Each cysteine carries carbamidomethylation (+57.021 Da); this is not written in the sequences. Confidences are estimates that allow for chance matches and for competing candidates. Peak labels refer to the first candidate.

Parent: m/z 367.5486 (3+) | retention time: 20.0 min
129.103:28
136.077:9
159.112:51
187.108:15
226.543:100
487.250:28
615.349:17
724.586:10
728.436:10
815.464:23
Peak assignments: 487.250 y4, 615.349 y5, 728.436 y6, 815.464 y7, 187.108 b2, 129.103 y1-H2O, 159.112 a2
Match: VSVSIKPNEK (99%)
Molecular formula: C48H85N13O16 | Explained intensity: 59% | Cleavages seen: 5 of 9 | Source protein: Alpha-amylase (SAMN02745226_00350, A0A1M7RZ59) | Residues: 550-559 | Neutral mass: 1099.624 Da | Stretches of unproven order: V1-S2, P7-K10

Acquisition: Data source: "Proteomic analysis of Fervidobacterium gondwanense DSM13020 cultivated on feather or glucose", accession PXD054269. The analysed material came from Fervidobacterium gondwanense DSM 13020. Experimental condition: strain: DSM 13020; genome: CP126501. The sample was digested using trypsin. Measured on Orbitrap Exploris 480.